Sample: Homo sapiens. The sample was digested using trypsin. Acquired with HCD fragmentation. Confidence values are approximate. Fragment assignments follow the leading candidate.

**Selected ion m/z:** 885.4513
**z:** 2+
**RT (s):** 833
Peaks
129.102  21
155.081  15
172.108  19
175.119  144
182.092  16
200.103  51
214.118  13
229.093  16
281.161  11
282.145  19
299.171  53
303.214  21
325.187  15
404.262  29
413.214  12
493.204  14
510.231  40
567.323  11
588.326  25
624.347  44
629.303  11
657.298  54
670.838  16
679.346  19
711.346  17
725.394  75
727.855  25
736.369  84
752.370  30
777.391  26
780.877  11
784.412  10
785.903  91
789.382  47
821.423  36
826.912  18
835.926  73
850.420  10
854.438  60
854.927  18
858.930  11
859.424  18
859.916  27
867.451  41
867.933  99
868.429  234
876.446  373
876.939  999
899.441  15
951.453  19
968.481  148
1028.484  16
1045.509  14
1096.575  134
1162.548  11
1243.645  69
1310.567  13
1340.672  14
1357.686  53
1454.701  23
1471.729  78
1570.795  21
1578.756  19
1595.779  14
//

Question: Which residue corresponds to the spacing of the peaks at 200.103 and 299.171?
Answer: A gap of 99.068 fits valine (V), residue mass 99.068.

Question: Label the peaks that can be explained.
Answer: y1 +R at 175.119 | y2 +K at 303.214 | y3 +T at 404.262 | y4 +Y at 567.323 | y5 +G at 624.347 | y6 +T at 725.394 | y7 +E at 854.438 | y8 +N at 968.481 | y9 +K at 1096.575 | y10 +F at 1243.645 | y11 +N at 1357.686 | y11²⁺ at 679.346 | y12 +N at 1471.729 | y12²⁺ at 736.369 | y13 +V at 1570.795 | y13²⁺ at 785.903 | y14²⁺ +A at 821.423 | b2 +QA at 200.103 | b3 +V at 299.171 | b4 +N at 413.214 | b9 at 1045.509 | b14 at 1595.779 | y8-NH3 at 951.453 | y11-NH3 at 1340.672 | y11-NH3²⁺ at 670.838 | y12-NH3 at 1454.701 | y12-NH3²⁺ at 727.855 | y13-NH3²⁺ at 777.391 | b2-H2O at 182.092 | b3-H2O at 281.161 | b3-NH3 at 282.145 | b5-NH3 at 510.231 | b6-NH3 at 657.298 | b7-H2O at 784.412 | b8-NH3 at 899.441 | b9-NH3 at 1028.484 | b14-NH3 at 1578.756 | b14-H2O²⁺ at 789.382 | a2 at 172.108 | prec-H2O²⁺ at 876.446 | prec-NH3²⁺ at 876.939 | internal-VN at 214.118 | internal-NN at 229.093

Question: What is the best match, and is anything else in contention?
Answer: {"QAVNNFKNETGYTKR": "high, 99%"}